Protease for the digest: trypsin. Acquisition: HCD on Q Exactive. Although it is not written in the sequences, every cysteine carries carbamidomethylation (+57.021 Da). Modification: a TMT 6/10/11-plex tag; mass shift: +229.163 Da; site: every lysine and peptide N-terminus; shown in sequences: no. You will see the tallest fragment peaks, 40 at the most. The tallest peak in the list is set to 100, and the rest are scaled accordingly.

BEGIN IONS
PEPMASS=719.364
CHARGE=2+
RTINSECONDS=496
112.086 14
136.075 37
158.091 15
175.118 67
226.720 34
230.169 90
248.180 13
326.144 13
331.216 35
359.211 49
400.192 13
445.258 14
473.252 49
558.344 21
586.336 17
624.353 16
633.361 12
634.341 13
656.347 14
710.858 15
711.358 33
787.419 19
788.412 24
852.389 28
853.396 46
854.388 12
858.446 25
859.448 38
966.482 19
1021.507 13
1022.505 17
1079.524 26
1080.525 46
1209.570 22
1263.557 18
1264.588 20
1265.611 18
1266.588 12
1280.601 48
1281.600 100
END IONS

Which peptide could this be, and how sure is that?
ENIGGSAYGGQR (confidence 99%)

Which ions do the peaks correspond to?
230.169	cleaved tag
175.118	y1
359.211	b1
473.252	b2
136.075	imm. Y
331.216	a1
852.389	y9
1079.524	y11
858.446	b7
558.344	a3
586.336	b3
158.091	y1-NH3
445.258	a2
112.086	imm. R-NH3
400.192	y4-NH3
1021.507	b8

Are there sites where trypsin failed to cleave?
No.

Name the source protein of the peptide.
Lung seven transmembrane receptor family protein (At1g72480, Q9C9E6), residues 96 to 107; the same sequence is also encoded elsewhere (other genes: 2).

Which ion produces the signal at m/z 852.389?
That peak, m/z 852.389, is y9: the last 9 residues (GGSAYGGQR), charge 1+.

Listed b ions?
b1, b2, b3, b7 and b8.